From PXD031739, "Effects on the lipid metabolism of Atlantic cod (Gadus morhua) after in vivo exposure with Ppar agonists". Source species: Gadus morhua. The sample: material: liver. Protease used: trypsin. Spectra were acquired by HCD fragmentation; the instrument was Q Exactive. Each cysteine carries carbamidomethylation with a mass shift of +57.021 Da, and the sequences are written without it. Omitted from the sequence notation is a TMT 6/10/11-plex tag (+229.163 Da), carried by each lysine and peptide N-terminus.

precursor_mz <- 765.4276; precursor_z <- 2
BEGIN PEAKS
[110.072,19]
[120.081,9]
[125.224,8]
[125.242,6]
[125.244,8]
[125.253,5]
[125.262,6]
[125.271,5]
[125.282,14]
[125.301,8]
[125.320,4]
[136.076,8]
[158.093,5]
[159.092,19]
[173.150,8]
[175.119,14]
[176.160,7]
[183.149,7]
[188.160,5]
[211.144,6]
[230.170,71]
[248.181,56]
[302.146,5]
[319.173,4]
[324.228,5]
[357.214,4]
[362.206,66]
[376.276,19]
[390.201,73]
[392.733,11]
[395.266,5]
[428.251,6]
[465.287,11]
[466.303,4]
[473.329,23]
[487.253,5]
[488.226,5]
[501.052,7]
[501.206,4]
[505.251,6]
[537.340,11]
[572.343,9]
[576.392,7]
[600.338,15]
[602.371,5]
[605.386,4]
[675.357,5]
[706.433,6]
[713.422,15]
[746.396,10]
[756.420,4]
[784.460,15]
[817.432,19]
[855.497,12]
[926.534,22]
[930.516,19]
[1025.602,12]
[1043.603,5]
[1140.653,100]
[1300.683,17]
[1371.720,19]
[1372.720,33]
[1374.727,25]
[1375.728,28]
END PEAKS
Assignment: CPIIAAAVWSGR
Certainty: 99%
Competing matches: none close
Mods: only the fixed ones | Monoisotopic mass: 1528.8387 Da | From protein: 2-oxo-4-hydroxy-4-carboxy-5-ureidoimidazoline decarboxylase (urad, A0A8C4ZLI1) | Location: 25-36 | Protein's organism: Gadus morhua | Measured neutral mass: 1528.841 Da | Order not shown by the fragments: S10-G11
Ions assigned: y1-NH3 158.093 | imm W 159.092 | y1 175.119 | int PI-CO 183.149 | int PI 211.144 | whole tag 230.170 | y3-NH3 302.146 | y3 319.173 | int PII 324.228 | a1 362.206 | b1 390.201 | int PIIA 395.266 | int PIIAA 466.303 | b2 487.253 | y4-NH3 488.226 | y4 505.251 | int PIIAAA 537.340 | a3 572.343 | b3 600.338 | y6 675.357 | b4 713.422 | y7 746.396 | parent-H2O++ 756.420 | b5 784.460 | y8 817.432 | b6 855.497 | b7 926.534 | y9 930.516 | b8 1025.602 | y10 1043.603 | y11 1140.653